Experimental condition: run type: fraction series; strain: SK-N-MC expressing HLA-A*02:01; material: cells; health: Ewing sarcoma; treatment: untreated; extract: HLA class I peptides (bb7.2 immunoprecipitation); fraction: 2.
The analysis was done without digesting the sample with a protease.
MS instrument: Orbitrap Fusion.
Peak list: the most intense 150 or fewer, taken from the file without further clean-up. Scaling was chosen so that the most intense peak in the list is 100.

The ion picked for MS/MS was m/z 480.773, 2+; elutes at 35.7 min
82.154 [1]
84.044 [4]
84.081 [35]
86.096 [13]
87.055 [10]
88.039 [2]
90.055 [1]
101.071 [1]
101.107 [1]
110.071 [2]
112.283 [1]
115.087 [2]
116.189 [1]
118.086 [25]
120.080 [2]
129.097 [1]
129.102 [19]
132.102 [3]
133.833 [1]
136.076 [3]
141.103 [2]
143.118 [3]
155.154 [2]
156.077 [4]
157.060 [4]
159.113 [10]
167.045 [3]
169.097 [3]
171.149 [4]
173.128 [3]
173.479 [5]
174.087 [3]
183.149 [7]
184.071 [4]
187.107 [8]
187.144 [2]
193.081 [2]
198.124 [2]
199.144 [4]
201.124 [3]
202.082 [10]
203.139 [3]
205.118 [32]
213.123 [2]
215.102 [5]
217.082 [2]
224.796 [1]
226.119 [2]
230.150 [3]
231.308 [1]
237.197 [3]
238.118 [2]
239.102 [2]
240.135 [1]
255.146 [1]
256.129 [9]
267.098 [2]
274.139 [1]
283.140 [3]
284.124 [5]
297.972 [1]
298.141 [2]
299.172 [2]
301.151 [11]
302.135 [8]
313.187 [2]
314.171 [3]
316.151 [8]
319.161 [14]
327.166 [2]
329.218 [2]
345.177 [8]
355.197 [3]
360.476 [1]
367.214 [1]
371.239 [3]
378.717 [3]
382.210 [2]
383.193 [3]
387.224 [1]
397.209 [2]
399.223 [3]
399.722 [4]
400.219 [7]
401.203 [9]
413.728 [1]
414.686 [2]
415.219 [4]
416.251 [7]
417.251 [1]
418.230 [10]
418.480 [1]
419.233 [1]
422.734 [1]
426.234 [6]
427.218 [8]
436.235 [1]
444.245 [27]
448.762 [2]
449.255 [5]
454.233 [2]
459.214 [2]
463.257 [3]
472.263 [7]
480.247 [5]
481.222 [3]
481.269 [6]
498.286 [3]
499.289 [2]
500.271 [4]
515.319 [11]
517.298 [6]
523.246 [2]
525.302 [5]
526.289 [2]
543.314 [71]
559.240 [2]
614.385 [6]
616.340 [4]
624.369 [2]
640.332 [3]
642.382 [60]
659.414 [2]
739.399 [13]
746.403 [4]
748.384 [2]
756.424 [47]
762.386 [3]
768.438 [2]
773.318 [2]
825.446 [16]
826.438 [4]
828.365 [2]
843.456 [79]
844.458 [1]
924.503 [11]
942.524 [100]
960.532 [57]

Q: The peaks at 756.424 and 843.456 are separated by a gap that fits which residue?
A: Between the peaks lies a gap of 87.032, matching serine (S), for which the residue mass is 87.032.

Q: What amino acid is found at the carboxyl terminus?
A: Valine, written V.

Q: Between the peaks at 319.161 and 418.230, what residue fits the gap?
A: They sit 99.069 apart, and that matches valine (V) (residue mass 99.068).

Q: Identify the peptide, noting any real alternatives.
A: KTDVVVNSV
Reliability: 0.99

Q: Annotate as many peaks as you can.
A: 84.081 -> imm(K-17), 87.055 -> imm(N), 88.039 -> imm(D), 101.107 -> a1, 118.086 -> y1, 171.149 -> int(VV-28), 174.087 -> int(NS-28), 184.071 -> int(NS-18), 187.107 -> y2-18, 199.144 -> int(VV), 202.082 -> int(NS), 205.118 -> y2, 213.123 -> b2-17, 215.102 -> int(DV), 217.082 -> int(TD), 230.150 -> b2, 298.141 -> int(TDV-18), 301.151 -> y3-18, 302.135 -> y3-17, 313.187 -> int(VVN), 314.171 -> int(DVV), 316.151 -> int(TDV), 319.161 -> y3, 327.166 -> b3-18, 345.177 -> b3, 378.717 -> b7^2, 400.219 -> y4-18, 401.203 -> y4-17, 415.219 -> int(TDVV), 416.251 -> a4, 417.251 -> a4 13C, 418.230 -> y4, 419.233 -> y4 13C, 426.234 -> b4-18, 427.218 -> b4-17, 444.245 -> b4, 472.263 -> prec-17^2, 500.271 -> y5-17, 515.319 -> a5, 517.298 -> y5, 525.302 -> b5-18, 526.289 -> b5-17, 543.314 -> b5, 614.385 -> a6, 624.369 -> b6-18, 642.382 -> b6, 739.399 -> b7-17, 756.424 -> b7, 825.446 -> b8-18, 826.438 -> b8-17, 843.456 -> b8, 844.458 -> b8 13C, 960.532 -> prec